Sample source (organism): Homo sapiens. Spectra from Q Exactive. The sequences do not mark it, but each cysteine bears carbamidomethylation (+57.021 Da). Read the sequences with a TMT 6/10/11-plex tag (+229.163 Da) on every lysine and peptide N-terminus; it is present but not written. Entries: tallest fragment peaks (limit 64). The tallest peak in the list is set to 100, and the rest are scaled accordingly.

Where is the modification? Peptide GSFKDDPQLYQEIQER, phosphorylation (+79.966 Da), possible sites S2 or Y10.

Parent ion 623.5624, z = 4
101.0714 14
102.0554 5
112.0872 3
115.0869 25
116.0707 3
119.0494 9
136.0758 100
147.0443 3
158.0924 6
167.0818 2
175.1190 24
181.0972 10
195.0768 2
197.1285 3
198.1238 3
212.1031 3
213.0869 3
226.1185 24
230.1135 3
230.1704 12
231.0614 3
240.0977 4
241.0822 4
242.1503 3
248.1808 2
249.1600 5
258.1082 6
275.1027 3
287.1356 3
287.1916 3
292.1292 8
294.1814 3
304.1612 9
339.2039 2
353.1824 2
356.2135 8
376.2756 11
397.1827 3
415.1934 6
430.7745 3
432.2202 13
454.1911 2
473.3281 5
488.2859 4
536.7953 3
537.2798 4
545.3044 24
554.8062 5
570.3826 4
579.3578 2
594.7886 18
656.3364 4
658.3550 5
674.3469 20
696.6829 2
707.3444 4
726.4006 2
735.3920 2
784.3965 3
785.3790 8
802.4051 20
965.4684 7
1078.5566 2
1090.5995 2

It sits on S2: GS[Phospho]FKDDPQLYQEIQER. b5^2+ at 537.2798, b6^2+ at 594.7886 and b8^2+ at 707.3444 can be matched with the modification on S2, but not with it on Y10.

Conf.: near certain, 99%
Interpreted peaks:
101.0714 Imm-Q
102.0554 Imm-E
112.0872 Imm-R-17
136.0758 Imm-Y
158.0924 y1-17
175.1190 y1
198.1238 int PQ-28
213.0869 int DP
226.1185 int PQ
230.1135 int QE-28
230.1704 intact tag
231.0614 int DD
240.0977 int QE-18
242.1503 int QL
258.1082 int QE
287.1356 y2-17
287.1916 b1
292.1292 int YQ
304.1612 y2
339.2039 int PQL
356.2135 b2-98
415.1934 y3-17
430.7745 b4-98^2+
432.2202 y3
454.1911 b2
488.2859 b5-98^2+
537.2798 b5^2+
545.3044 y4
594.7886 b6^2+
656.3364 y5-18
658.3550 b8-98^2+
674.3469 y5
707.3444 b8^2+
735.3920 int FKDD
784.3965 y6-18
785.3790 y6-17
802.4051 y6
965.4684 y7
1078.5566 y8
1090.5995 b6-98